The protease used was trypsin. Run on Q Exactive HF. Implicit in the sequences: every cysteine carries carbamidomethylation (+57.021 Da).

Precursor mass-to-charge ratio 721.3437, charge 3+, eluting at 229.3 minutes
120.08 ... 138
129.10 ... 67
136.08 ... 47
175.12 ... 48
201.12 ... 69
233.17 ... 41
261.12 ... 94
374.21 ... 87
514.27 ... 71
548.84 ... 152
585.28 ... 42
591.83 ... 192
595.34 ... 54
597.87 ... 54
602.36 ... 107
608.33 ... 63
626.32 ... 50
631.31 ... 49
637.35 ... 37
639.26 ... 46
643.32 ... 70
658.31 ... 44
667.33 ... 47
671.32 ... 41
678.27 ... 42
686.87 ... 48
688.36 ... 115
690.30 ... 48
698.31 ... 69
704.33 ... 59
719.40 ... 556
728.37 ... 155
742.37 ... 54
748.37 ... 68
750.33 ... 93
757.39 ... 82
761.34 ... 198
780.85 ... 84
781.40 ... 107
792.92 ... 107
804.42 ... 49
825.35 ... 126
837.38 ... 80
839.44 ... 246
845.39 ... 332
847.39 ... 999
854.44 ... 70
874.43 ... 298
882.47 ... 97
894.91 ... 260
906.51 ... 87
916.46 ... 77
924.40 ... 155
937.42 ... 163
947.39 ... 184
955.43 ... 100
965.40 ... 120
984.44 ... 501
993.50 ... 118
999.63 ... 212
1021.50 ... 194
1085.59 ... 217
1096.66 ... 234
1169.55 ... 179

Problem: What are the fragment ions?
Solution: 175.12 = y1 +R | 750.33 = y5 | 847.39 = y6 +P | 984.44 = y7 +H | 1169.55 = y9 +GK | 585.28 = y9++ | 780.85 = y12++ +FED | 845.39 = y13++ +E | 894.91 = y14++ +V | 261.12 = b2 +[Acetyl]-AF | 374.21 = b3 +L | 658.31 = b11++ | 698.31 = y11-H2O++ | 748.37 = b13-H2O++ | 120.08 = imm. F

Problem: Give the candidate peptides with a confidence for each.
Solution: [Acetyl]-AFLVEFEDGKHPTQCWR
Match probability: 99%

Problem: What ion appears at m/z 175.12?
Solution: m/z 175.12, ion y1, the last residue (R), charge 1+.

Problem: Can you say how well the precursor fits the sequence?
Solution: The calculated m/z comes out at 721.3423, for an error of +1.9 ppm.